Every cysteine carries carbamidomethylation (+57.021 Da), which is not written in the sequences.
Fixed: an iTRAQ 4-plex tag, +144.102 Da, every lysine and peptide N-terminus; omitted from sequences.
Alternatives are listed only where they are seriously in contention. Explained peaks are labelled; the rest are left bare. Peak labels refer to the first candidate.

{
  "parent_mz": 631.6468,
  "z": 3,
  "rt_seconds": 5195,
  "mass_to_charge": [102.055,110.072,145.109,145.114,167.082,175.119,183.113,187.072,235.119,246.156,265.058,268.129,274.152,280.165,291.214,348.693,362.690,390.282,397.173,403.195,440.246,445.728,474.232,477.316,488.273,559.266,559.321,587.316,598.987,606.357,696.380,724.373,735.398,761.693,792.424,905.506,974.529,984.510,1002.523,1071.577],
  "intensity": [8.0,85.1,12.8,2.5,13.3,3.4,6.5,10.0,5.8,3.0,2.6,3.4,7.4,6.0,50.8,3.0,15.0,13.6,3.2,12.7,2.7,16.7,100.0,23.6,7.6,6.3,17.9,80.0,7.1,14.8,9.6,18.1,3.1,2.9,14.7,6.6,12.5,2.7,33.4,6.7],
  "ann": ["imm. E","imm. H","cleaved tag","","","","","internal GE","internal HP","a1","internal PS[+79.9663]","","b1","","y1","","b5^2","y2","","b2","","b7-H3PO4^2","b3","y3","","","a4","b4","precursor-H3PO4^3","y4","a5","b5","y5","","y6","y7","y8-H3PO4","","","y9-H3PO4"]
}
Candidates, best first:
  EEAIHPS[+79.9663]LGEESVK - firm, 99%
Molecular formula: C73[13C]6H130N19[15N]2O30P; Calculated mass: 1891.9172 Da; Matched intensity: 85%; Bonds covered: 12 of 13; Protein: Nestin (Nes, Q6P5H2); Protein positions: 1374-1387

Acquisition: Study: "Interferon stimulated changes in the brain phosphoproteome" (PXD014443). The sample was prepared from Mus musculus. The protease used was trypsin. Measured on Q Exactive.